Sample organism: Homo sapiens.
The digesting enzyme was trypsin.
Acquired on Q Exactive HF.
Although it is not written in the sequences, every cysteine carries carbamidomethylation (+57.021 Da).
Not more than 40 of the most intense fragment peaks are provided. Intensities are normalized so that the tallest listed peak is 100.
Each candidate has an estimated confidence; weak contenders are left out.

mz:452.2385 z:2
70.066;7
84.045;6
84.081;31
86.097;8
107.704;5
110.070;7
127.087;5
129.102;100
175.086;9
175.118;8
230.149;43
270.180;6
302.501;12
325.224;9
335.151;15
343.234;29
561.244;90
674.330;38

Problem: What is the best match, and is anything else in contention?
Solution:
* TKLPECR | strong

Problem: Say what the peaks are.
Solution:
| m/z | ion |
|---|---|
| 70.066 | P immonium |
| 84.045 | E-H2O immonium |
| 84.081 | K-NH3 immonium |
| 86.097 | L/I immonium |
| 175.118 | y1 |
| 230.149 | b2 |
| 325.224 | b3-H2O |
| 335.151 | y2 |
| 343.234 | b3 |
| 561.244 | y4 |
| 674.330 | y5 |

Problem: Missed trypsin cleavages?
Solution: 1, on the C-terminal side of K2.

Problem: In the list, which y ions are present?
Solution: y1, y2, y4 and y5.

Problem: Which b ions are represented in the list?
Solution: b2 and b3.